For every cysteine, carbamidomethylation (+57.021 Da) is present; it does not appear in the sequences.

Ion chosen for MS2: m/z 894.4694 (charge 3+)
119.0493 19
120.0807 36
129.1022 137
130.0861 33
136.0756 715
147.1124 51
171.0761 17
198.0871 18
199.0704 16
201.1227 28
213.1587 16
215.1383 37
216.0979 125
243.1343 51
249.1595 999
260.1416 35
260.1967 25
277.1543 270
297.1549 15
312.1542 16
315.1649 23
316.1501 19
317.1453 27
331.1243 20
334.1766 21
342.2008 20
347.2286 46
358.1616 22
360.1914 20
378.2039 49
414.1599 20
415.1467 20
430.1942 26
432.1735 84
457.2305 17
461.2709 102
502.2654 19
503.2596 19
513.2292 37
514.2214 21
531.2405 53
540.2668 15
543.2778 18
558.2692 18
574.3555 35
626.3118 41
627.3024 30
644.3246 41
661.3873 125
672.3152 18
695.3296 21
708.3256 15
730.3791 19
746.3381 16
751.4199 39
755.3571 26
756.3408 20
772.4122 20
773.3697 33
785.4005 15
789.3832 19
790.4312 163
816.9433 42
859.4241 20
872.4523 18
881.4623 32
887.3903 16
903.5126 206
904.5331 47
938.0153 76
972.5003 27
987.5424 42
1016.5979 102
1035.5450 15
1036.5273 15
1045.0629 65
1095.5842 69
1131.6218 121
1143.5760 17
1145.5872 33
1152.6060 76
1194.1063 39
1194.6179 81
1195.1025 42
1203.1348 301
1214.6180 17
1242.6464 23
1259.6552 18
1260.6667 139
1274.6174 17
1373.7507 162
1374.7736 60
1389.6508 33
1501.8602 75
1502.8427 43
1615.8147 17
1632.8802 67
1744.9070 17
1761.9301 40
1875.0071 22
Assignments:
y1	147.1124
y2	260.1967
y3	347.2286
y4	461.2709
y5	574.3555
y6	661.3873
y7	790.4312
y8	903.5126
y9	1016.5979
y10	1131.6218
y11	1260.6667
y12	1373.7507
y13	1501.8602
y13++	751.4199
y14	1632.8802
y14++	816.9433
y15	1761.9301
y15++	881.4623
y16	1875.0071
y16++	938.0153
y17++	987.5424
y18++	1045.0629
y19++	1095.5842
y20++	1152.6060
y21++	1203.1348
y22++	1259.6552
b2	277.1543
b3	378.2039
b6	708.3256
y1-H2O	129.1022
y1-NH3	130.0861
y7-H2O	772.4122
y11-H2O	1242.6464
y15-NH3	1744.9070
y15-H2O++	872.4523
y21-H2O++	1194.1063
y21-NH3++	1194.6179
b3-H2O	360.1914
b7-H2O	789.3832
a2	249.1595
int. TN-H2O	198.0871
int. SI	201.1227
int. VL	213.1587
int. IT	215.1383
int. TN	216.0979
int. LE	243.1343
int. MK	260.1416
int. SIN-H2O	297.1549
int. SIN	315.1649
int. TDV	316.1501
int. TNT	317.1453
int. NTD	331.1243
int. VLE	342.2008
int. LED	358.1616
int. NTDV	430.1942
int. TNTD	432.1735
int. DVLE	457.2305
int. LEMK	502.2654
immonium Y	136.0756
Call: YITNTDVLEMKLEDILESINSIK - high
Modified residues: none
Formula: C118H197N27O41S
Explained intensity: 84%
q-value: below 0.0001
Taxon: Mus musculus
Neutral mass: 2680.386 Da
Order taken from the database: none

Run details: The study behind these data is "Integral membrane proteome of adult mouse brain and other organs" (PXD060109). The sample was taken from Mus musculus. Conditions of this sample: genotype: wild type; material: spleen; extract: integral membrane fraction (carbonate-extracted); time: adult. The protein sample was treated with trypsin for digestion.